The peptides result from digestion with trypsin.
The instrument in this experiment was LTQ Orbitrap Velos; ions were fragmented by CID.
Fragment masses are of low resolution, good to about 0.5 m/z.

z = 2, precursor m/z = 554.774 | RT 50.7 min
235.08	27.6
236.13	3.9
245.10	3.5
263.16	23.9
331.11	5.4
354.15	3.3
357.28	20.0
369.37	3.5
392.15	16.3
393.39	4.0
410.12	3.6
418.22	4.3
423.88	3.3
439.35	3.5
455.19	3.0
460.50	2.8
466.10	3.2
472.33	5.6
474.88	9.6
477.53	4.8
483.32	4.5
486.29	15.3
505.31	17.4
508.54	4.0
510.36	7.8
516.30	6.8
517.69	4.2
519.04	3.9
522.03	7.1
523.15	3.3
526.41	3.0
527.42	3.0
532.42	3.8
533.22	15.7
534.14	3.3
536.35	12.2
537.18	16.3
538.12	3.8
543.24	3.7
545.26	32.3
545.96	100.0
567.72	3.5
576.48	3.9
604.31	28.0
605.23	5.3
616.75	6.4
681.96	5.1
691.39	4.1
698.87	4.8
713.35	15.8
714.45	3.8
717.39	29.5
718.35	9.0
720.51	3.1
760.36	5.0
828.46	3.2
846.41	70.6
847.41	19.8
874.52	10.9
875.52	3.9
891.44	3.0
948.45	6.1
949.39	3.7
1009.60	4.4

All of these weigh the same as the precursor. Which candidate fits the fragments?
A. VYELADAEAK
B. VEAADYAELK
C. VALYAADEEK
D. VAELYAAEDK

A, which is VYELADAEAK. Matched b and y fragment ions: 13 for A, 6 for B, 2 for C and 6 for D.

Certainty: 0.90
Labelled peaks: 418.22 (y4+), 533.22 (y5+), 604.31 (y6+), 717.39 (y7+), 846.41 (y8+), 263.16 (b2+), 392.15 (b3+), 505.31 (b4+), 691.39 (b6+), 891.44 (b8+), 516.30 (y5-NH3+), 828.46 (y8-H2O+), 245.10 (b2-H2O+), 235.08 (a2+), 545.96 (precursor-H2O++), 534.14 (y5+ iso1), 605.23 (y6+ iso1), 718.35 (y7+ iso1), 847.41 (y8+ iso1)